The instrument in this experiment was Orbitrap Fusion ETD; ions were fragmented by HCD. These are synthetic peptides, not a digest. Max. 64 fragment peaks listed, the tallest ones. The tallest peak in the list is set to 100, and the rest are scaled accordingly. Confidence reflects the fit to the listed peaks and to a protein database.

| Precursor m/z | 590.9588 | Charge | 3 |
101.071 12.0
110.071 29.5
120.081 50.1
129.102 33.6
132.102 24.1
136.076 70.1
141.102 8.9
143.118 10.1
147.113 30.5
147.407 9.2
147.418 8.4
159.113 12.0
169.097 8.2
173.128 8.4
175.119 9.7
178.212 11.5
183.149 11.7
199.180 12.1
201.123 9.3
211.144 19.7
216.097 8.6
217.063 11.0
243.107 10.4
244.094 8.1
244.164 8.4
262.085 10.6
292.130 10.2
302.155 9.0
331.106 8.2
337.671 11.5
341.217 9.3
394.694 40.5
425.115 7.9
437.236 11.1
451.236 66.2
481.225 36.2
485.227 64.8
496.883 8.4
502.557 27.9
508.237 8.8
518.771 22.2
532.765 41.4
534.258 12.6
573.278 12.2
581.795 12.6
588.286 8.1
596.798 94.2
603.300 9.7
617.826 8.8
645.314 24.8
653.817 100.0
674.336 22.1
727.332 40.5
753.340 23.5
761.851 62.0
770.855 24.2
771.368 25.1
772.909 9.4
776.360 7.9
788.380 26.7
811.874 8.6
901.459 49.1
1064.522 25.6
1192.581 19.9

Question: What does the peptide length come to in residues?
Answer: Length: 15 residues.

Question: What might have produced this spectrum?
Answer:
1) TNHHLANLYQNM(+15.99)SVL (99%)

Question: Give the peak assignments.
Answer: {"132.102": "y1", "216.097": "b2", "603.300": "b5", "302.155": "b5++", "674.336": "b6", "337.671": "b6++", "788.380": "b7", "394.694": "b7++", "901.459": "b8", "451.236": "b8++", "1064.522": "b9", "532.765": "b9++", "1192.581": "b10", "596.798": "b10++", "653.817": "b11++", "727.332": "b12++", "770.855": "b13++", "588.286": "b10-NH3++", "645.314": "b11-NH3++", "761.851": "b13-H2O++", "811.874": "b14-NH3++", "243.107": "int QN", "262.085": "int NM(+15.99)", "292.130": "int YQ", "101.071": "immonium Q", "110.071": "immonium H", "136.076": "immonium Y", "771.368": "b13++ 13C"}

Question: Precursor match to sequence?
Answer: With a calculated m/z of 590.9579, the error comes to +1.5 ppm.

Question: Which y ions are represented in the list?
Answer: y1.

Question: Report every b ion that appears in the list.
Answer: b2, b5, b6, b7, b8, b9, b10, b11, b12 and b13.

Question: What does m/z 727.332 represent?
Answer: m/z 727.332, ion b12++, the first 12 residues (TNHHLANLYQNM), charge 2+.